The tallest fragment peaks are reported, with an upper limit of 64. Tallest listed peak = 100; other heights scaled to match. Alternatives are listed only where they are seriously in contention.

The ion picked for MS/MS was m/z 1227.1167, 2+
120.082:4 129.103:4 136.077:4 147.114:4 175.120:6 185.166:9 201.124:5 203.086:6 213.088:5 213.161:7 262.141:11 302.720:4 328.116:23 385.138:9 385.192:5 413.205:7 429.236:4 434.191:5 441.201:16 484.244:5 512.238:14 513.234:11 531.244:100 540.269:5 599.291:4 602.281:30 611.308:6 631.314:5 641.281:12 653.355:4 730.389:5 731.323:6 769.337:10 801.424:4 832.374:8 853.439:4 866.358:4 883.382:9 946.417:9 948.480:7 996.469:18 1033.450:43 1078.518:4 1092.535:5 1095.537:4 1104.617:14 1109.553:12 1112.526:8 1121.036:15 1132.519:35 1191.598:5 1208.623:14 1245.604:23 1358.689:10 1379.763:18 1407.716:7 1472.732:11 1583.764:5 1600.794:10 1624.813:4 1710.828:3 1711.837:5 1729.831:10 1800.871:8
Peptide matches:
#1 VIPDDLAQ(deam)QNLIVSNTEAPGDDK (99%)
Modifications: deamidation on Q8
Calculated mass: 2452.1969 Da
Precursor error: +8.9 ppm
Explained intensity: 75%
Bonds covered: 18 of 22
Protein match: Desmocollin-2 (DSC2, Q02487)
Residues: 727-749
Protein's organism: Homo sapiens
Neutral mass: 2452.219 Da
Fragment matches: 147.114 is y(1), 262.141 is y(2), 434.191 is y(4), 531.244 is y(5), 602.281 is y(6), 731.323 is y(7), 832.374 is y(8), 946.417 is y(9), 1033.450 is y(10), 1132.519 is y(11), 1245.604 is y(12), 1358.689 is y(13), 1472.732 is y(14), 1600.794 is y(15), 1729.831 is y(16), 1800.871 is y(17), 1121.036 is y(21)++, 213.161 is b(2), 540.269 is b(5), 653.355 is b(6), 853.439 is b(8), 1095.537 is b(10), 1208.623 is b(11), 129.103 is y(1)-H2O, 513.234 is y(5)-H2O, 1583.764 is y(15)-NH3, 1711.837 is y(16)-H2O, 948.480 is y(18)-H2O++, 1112.526 is y(21)-NH3++, 1078.518 is b(10)-NH3, 1191.598 is b(11)-NH3, 185.166 is a(2), 213.088 is int PD, 328.116 is int PDD, 385.138 is int PGDD, 441.201 is int IPDD, 512.238 is int PDDLA, 641.281 is int PDDLAQ(deam)

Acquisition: Derived from Homo sapiens. Digestion: trypsin. Dissociation method: HCD.